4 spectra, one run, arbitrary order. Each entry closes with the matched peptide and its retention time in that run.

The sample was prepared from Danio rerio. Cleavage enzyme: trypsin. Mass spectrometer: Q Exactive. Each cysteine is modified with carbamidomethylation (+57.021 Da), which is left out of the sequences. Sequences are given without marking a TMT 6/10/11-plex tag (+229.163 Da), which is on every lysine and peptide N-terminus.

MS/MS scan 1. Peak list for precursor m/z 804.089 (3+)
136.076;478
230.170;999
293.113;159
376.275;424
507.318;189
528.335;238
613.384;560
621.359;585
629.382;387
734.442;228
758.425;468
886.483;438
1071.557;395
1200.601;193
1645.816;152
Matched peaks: 136.076 = Imm-Y; 230.170 = tag ion; 293.113 = internal-EY; 376.275 = y1+; 507.318 = y2+; 528.335 = b3+; 621.359 = y3+; 629.382 = b4+; 734.442 = y4+; 758.425 = b5+; 886.483 = b6+; 1071.557 = b8+; 1200.601 = b9+
Best hit: ANITEQGQEYEALLNMK (firm)
Recorded at 78.1 min

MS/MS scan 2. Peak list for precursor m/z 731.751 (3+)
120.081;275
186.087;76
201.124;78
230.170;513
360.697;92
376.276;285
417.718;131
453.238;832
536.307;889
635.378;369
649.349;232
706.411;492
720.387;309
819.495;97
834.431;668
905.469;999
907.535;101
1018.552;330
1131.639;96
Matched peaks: 120.081 = Imm-F; 186.087 = internal-AN; 201.124 = internal-SL; 230.170 = tag ion; 376.276 = y1+; 536.307 = y2+; 635.378 = y3+; 649.349 = b4+; 706.411 = y4+; 720.387 = b5+; 819.495 = y5+; 834.431 = b6+; 905.469 = b7+; 1018.552 = b8+; 1131.639 = b9+
Best hit: SQFGANAILGVSLAVCK (firm)
Recorded at 89.8 min

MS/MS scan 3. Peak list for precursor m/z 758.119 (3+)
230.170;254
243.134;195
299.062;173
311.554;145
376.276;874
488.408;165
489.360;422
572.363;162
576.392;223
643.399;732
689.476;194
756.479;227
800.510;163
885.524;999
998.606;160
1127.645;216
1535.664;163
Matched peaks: 230.170 = tag ion; 243.134 = internal-LE; 376.276 = y1+; 489.360 = y2+; 572.363 = b3+; 576.392 = y3+; 643.399 = b4+; 689.476 = y4+; 756.479 = b5+; 800.510 = y5-NH3+; 885.524 = b6+; 998.606 = b7+; 1127.645 = b8+
Best hit: TLQALEIELQSQLSLK (firm)
Recorded at 120.1 min

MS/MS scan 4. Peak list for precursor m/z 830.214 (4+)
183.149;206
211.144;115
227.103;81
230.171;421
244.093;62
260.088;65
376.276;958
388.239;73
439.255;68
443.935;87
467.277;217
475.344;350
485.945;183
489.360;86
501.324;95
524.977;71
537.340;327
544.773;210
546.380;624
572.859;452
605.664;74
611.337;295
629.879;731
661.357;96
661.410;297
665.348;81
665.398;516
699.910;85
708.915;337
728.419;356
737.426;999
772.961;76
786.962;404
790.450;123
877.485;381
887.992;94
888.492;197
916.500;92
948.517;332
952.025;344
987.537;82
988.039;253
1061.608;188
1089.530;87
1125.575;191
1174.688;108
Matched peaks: 230.171 = tag ion; 244.093 = internal-DGA; 260.088 = internal-SDG; 376.276 = y1+; 475.344 = y2+; 537.340 = b7++; 546.380 = y3+; 572.859 = b8++; 629.879 = b9++; 661.410 = y4+; 665.398 = b10++; 699.910 = b11-H2O++; 708.915 = b11++; 728.419 = b12-H2O++; 737.426 = b12++; 786.962 = b13++; 790.450 = y5+; 877.485 = y6+; 887.992 = b15++; 888.492 = b15++ M+1; 916.500 = b16++; 948.517 = y7+; 952.025 = b17++; 987.537 = b18++; 1061.608 = y8+; 1174.688 = y9+
Best hit: KGGTVTAANASGVSDGAAAVIIASEDAVK (firm)
Recorded at 75.9 min